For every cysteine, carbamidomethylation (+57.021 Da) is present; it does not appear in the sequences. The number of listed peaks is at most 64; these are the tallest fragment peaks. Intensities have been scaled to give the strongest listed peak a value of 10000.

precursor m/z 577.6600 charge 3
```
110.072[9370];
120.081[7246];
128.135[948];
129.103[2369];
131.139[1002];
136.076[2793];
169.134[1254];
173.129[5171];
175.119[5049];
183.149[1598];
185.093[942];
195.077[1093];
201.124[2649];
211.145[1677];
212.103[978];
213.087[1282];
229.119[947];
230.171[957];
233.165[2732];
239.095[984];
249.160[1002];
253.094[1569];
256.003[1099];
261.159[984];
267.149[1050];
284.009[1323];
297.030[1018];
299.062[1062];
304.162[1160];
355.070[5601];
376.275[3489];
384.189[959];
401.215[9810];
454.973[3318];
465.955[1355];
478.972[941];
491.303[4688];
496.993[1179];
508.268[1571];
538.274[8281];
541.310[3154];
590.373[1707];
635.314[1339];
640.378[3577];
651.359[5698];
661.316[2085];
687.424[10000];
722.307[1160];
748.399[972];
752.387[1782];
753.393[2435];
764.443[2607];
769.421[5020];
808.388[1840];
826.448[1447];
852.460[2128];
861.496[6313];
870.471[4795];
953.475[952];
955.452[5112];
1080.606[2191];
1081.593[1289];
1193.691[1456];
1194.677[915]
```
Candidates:
1) [Carbamyl]-LREVVETPLLHPER	firm
Mods: carbamylation on the N-terminus | Elemental formula: C76H127N23O23 | Theoretical neutral mass: 1729.9475 Da | Intensity explained: 47% | Bonds covered: 10 of 13 | From protein: 26S proteasome regulatory subunit 7 (PSMC2, P35998) | Residues: 187-200 | Species: Homo sapiens | Neutral mass: 1729.958 Da
Fragment assignments:
* 401.22 = y3
* 110.07 = imm(H)
* 538.27 = y4
* 861.50 = y7
* 651.36 = y5
* 175.12 = y1
* 769.42 = b6
* 870.47 = b7
* 640.38 = b5
* 541.31 = b4
* 201.12 = internal EV-CO
* 764.44 = y6
* 129.10 = a1
* 1080.61 = b9
* 852.46 = b7-H2O
* 211.15 = internal PL
* 183.15 = internal PL-CO
* 1193.69 = b10
* 304.16 = y2
* 384.19 = y3-NH3
* 229.12 = internal EV

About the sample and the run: organism=Homo sapiens. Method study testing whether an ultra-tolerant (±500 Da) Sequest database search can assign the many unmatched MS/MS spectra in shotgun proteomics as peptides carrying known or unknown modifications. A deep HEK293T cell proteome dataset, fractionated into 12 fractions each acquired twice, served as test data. Recorded for this sample: strain: HEK293T; material: cells; method: Q Exactive, data-dependent MS/MS. Digestion protease: trypsin. The data were collected using HCD fragmentation.